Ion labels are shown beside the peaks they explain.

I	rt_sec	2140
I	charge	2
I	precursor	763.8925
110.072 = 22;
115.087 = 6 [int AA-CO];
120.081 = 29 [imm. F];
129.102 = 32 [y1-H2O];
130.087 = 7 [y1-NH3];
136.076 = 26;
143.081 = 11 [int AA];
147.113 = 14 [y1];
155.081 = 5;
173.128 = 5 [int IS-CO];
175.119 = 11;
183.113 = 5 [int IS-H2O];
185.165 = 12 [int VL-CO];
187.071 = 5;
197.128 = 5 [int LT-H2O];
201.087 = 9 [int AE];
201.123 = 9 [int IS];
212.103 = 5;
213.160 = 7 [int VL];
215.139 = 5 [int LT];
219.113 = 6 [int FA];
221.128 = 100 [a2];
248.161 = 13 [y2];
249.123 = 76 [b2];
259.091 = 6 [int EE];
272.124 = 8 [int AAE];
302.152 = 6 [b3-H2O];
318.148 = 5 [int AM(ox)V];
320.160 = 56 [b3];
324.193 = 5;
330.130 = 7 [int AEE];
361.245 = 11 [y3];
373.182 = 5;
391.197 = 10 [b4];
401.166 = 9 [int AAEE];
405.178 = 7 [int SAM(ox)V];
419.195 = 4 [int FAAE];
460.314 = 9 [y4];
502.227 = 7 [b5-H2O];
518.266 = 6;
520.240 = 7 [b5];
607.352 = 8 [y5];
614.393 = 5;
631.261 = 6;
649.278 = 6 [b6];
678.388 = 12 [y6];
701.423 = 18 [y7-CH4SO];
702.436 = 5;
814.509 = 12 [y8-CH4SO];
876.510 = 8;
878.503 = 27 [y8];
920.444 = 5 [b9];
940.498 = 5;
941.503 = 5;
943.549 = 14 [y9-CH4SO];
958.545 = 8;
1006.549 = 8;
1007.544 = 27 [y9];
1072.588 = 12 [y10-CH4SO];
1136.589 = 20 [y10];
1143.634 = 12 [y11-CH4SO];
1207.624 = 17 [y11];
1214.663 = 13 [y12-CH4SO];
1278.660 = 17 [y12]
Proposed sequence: TFAAEEISAM(ox)VLTK (0.99)
Molecular formula: C67H111N15O23S | Precursor neutral mass: 1525.770 Da | Residues the ladder does not order: T1-F2, I7-S8

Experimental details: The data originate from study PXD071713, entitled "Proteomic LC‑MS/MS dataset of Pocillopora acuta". Organism: Pocillopora acuta. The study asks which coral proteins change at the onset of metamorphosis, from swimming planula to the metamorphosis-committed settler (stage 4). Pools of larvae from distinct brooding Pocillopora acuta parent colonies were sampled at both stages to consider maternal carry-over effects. Pools of 10 larvae extracted with TFA and neutralised with Tris, reduced (TCEP), alkylated (chloroacetamide), trypsin-digested and C18-desalted. NanoLC on CSH C18 with a 45 min gradient, Q Exactive HF, positive ESI, Top20 DDA. Conditions of this sample: material: whole larvae (pool of 10); time: stage 4 settler. For digestion, trypsin was used. How were the spectra acquired? On Q Exactive HF, using HCD.